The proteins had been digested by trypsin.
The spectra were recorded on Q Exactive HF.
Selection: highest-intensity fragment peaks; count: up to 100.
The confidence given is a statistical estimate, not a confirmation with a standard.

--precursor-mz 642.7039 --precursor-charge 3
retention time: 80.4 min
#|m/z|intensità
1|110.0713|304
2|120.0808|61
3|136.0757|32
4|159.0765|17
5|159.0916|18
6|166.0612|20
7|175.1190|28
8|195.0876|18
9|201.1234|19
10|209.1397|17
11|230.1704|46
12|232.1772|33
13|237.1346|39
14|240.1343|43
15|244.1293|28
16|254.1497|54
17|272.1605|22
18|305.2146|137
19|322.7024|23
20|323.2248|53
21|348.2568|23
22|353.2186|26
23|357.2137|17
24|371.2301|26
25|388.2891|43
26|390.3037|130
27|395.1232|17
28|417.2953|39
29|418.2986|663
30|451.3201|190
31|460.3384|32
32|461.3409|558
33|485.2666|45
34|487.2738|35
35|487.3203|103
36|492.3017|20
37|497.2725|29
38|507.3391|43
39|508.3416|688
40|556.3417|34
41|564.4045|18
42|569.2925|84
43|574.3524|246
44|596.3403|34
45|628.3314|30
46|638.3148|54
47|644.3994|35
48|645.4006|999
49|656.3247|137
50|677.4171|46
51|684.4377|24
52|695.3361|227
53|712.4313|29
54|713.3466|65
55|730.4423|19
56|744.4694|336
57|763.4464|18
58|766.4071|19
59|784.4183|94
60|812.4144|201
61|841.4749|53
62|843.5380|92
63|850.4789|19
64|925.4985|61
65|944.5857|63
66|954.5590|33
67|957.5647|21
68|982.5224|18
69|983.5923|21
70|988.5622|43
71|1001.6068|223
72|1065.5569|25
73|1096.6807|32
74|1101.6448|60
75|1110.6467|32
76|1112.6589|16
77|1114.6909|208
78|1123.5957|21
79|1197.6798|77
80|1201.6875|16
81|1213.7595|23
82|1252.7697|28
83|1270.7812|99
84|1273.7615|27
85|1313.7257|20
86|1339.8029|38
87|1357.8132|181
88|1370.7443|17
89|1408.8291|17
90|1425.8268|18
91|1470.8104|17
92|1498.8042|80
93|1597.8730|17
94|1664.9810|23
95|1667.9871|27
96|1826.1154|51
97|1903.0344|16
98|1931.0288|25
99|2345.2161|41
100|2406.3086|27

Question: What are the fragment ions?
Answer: 451.32 y1 +K[TMTpro], 508.34 y2 +G, 645.40 y3 +H, 744.47 y4 +V, 843.54 y5 +V, 944.59 y6 +T, 1001.61 y7 +G, 1114.69 y8 +L, 1213.76 y9 +V, 1270.78 y10 +G, 1357.81 y11 +S, 418.30 b1 +[TMTpro]-L, 569.29 b2 +C[Trioxidation], 656.32 b3 +S, 713.35 b4 +G, 812.41 b5 +V, 925.50 b6 +L, 982.52 b7 +G, 983.59 y7-H2O, 492.30 y7-H2O^2, 1096.68 y8-H2O, 1252.77 y10-H2O, 1339.80 y11-H2O, 638.31 b3-H2O, 695.34 b4-H2O, 1065.56 b8-H2O, 390.30 a1, 628.33 a3, 784.42 a5, 159.08 int(GT), 195.09 int(HG), 201.12 int(TV), 209.14 int(VH-CO), 237.13 int(VH), 244.13 int(SGV), 254.15 int(LGT-H2O), 272.16 int(LGT), 357.21 int(SGVL), 371.23 int(VLGT), 395.12 int(C[Trioxidation]SGV), 110.07 H immonium, 305.21 cleaved tag

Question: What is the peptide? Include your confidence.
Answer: [TMTpro]-LC[Trioxidation]SGVLGTVVHGK[TMTpro]
Certainty: 90%
Not ruled out: none